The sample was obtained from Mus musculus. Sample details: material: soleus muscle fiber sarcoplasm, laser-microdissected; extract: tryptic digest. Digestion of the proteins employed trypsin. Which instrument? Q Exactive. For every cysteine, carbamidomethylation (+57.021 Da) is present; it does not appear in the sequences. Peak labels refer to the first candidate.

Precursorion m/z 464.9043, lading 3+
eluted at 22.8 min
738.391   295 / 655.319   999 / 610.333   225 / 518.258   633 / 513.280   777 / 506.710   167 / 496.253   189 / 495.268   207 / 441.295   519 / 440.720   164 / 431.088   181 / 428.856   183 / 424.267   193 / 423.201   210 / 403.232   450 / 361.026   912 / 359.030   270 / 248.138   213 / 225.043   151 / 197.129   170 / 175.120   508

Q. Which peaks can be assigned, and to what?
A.
175.120: y1 +R
403.232: y3 +LD
518.258: y4 +D
655.319: y5 +H
440.720: y7++ +PQ
513.280: b4
610.333: b5 +P
738.391: b6 +Q
495.268: b4-H2O
496.253: b4-NH3
248.138: b4-H2O++

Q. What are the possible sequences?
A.
#1 QLRDPQHDLDR [firm]

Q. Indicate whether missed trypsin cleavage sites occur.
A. It contains 1, located after R3.

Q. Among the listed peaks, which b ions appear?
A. b4, b5 and b6.